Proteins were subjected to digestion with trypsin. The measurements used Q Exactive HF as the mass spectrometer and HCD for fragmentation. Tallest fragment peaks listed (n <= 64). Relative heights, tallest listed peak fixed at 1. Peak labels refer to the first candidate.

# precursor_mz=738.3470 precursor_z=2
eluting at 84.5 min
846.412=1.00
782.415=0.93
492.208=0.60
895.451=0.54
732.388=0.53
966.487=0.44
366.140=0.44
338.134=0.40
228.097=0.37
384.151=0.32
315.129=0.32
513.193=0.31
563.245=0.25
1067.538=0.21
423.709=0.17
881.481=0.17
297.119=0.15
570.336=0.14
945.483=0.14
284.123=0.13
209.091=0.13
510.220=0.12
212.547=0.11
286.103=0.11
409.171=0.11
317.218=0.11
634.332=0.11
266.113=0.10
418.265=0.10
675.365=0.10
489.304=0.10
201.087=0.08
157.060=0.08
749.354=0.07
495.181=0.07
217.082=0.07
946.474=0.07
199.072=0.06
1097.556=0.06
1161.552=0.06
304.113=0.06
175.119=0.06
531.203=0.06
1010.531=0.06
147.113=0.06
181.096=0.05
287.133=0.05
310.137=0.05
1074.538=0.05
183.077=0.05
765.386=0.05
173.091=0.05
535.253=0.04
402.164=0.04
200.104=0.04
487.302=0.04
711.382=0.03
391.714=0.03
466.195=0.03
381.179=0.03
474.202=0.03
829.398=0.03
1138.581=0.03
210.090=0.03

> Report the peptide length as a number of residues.
15 residues.

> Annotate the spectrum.
147.113  y1
317.218  y3
418.265  y4
489.304  y5
675.365  y7
732.388  y8
895.451  y9
966.487  y10
1067.538  y11
1138.581  y12
209.091  b2
338.134  b3
409.171  b4
510.220  b5
492.208  b5-H2O
563.245  b6-H2O
181.096  a2
310.137  a3
381.179  a4
315.129  int. GGEA

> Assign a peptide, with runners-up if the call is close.
(-17.03)-QPEATAYGGEATGIK - 90%

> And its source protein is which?
Sas10 C-terminal domain-containing protein (CHLRE_09g394399v5, A0A2K3DEF5), residues 769 to 783.